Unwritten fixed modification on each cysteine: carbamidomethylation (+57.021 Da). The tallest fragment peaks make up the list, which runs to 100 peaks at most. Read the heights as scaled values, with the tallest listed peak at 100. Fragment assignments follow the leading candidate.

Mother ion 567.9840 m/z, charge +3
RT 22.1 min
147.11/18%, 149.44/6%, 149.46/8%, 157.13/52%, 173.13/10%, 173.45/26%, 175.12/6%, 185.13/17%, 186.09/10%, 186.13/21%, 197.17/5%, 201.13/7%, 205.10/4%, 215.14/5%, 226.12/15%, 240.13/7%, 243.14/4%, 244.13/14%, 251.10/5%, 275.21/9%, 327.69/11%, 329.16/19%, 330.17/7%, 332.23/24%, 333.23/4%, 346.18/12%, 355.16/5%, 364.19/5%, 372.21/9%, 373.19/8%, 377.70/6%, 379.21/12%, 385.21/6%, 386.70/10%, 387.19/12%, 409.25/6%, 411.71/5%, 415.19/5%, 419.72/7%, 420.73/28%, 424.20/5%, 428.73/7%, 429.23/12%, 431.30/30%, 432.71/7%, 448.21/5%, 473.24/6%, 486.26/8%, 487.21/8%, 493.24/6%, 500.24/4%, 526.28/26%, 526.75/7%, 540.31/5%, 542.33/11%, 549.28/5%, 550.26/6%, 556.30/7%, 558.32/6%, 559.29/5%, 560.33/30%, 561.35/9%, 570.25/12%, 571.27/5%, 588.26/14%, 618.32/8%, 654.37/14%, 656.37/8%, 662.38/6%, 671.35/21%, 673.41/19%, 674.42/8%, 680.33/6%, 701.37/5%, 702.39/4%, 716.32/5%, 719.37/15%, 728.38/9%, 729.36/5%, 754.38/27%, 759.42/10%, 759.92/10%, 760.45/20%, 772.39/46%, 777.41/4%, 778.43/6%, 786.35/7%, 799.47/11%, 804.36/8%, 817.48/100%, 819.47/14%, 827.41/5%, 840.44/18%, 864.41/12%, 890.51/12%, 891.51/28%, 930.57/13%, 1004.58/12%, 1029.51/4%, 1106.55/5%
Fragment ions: 147.11 [y1], 157.13 [a2], 185.13 [b2], 275.21 [y2], 330.17 [internal DTI], 332.23 [y3], 372.21 [y7-NH3++], 386.70 [b7++], 409.25 [y8++], 431.30 [y4], 473.24 [internal KQDT], 487.21 [internal DKQD], 542.33 [y5-H2O], 556.30 [b5], 560.33 [y5], 671.35 [b6], 754.38 [b7-H2O], 759.42 [y14++], 759.92 [y14++ 13C], 760.45 [y7], 772.39 [b7], 778.43 [b15++], 799.47 [y8-H2O], 817.48 [y8], 930.57 [y9], 1029.51 [b10]
Proposed peptide: AIDKQDTIGSIEVGKK
ID confidence: confident
Calculated monoisotopic mass: 1700.9309 Da
Error: -0.4 ppm
Explained intensity: 43%
Bond coverage: 12 of 15
From protein: Imidazolonepropionase (hutI, Q8RFG1)
Taxon: Fusobacterium nucleatum

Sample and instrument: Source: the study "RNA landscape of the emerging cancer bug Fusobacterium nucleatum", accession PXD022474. Organism: Fusobacterium nucleatum subsp. nucleatum ATCC 23726. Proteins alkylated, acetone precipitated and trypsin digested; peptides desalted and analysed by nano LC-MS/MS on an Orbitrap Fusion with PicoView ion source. Recorded for this sample: strain: ATCC 23726. Protein cleavage by trypsin. Acquired on Orbitrap Fusion with HCD.